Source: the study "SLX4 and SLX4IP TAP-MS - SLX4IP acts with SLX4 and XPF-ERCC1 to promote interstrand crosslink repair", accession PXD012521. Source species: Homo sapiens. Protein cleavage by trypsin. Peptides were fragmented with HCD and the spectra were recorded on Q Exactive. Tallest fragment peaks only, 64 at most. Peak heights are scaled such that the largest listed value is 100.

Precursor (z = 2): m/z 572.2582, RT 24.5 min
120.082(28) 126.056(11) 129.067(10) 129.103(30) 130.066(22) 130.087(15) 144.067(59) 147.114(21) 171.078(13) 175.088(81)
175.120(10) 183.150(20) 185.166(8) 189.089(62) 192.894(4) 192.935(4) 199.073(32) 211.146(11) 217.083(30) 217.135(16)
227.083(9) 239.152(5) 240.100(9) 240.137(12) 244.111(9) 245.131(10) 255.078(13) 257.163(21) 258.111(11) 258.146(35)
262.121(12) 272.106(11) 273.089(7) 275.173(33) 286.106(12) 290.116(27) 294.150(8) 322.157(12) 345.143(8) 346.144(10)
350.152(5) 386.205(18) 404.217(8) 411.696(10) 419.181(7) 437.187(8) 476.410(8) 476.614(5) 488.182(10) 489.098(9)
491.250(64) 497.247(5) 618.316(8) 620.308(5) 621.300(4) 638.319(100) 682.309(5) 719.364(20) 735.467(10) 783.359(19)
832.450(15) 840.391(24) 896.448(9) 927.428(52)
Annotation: 147.114 [y1 +K], 275.173 [y2 +Q], 404.217 [y3 +E], 491.250 [y4 +S], 638.319 [y5 +F], 840.391 [y6 +W(ox)], 927.428 [y7 +S], 217.083 [b2 +DT], 129.103 [y1-18], 130.087 [y1-17], 257.163 [y2-18], 258.146 [y2-17], 386.205 [y3-18], 620.308 [y5-18], 411.696 [y6-18^2+], 199.073 [b2-18], 286.106 [b3-18], 488.182 [b4-18], 189.089 [a2], 240.100 [int EQ-18], 258.111 [int EQ], 262.121 [int SW(ox)-28], 272.106 [int SW(ox)-18], 290.116 [int SW(ox)], 322.157 [int W(ox)F-28], 345.143 [int SEQ], 350.152 [int W(ox)F], 437.187 [int SW(ox)F], 120.082 [imm(F)]
Call: DTSW(ox)FSEQK, probability 90%
Share of listed intensity explained: 60% | Bond coverage: 7 of 8 | Source protein: Protein SLX4IP (SLX4IP, Q5VYV7) | Protein's organism: Homo sapiens | Precursor neutral mass: 1142.502 Da